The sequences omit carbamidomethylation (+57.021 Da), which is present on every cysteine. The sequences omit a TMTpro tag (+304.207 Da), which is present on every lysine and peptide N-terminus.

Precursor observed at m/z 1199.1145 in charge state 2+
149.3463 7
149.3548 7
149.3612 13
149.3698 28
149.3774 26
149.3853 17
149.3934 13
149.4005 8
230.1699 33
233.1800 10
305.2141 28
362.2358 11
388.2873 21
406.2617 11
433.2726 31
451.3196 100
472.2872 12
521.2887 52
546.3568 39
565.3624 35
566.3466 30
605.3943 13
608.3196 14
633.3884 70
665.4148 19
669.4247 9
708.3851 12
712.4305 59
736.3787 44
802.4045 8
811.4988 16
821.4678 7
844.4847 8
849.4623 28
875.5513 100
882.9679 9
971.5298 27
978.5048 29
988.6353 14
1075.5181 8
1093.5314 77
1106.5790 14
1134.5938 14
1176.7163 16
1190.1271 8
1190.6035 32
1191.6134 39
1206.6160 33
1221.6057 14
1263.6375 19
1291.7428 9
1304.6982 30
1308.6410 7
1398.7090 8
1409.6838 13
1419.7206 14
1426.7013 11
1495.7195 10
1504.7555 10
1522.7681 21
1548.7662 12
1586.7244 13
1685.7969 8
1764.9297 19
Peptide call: TDSQLEDLGYCVFNK
Probability: 99%
Modified residues: only the fixed ones | Error: -1.4 ppm | Source protein: Microtubule-associated protein 2 (MAP2, P11137) | Precursor neutral mass: 2396.214 Da
Peak labels: y1 = 451.3196 | y2 = 565.3624 | y3 = 712.4305 | y4 = 811.4988 | y5 = 971.5298 | y6 = 1134.5938 | y7 = 1191.6134 | y8 = 1304.6982 | y9 = 1419.7206 | y10 = 1548.7662 | b1 = 406.2617 | b2 = 521.2887 | b3 = 608.3196 | b4 = 736.3787 | b5 = 849.4623 | b6 = 978.5048 | b7 = 1093.5314 | b8 = 1206.6160 | b9 = 1263.6375 | b10 = 1426.7013 | b11 = 1586.7244 | b12 = 1685.7969 | b7-H2O = 1075.5181 | b10-NH3 = 1409.6838 | a4 = 708.3851 | a5 = 821.4678 | a10 = 1398.7090 | prec-NH3 2+ = 1190.6035 | tag ion = 305.2141

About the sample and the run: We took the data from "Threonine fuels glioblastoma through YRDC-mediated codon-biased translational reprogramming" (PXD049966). The sample derives from Homo sapiens. The sample: strain: GSC456; material: glioblastoma stem cells; health: glioblastoma; fraction: 04. Proteolysis was carried out with trypsin. Instrument = Orbitrap Fusion Lumos; fragmentation = HCD.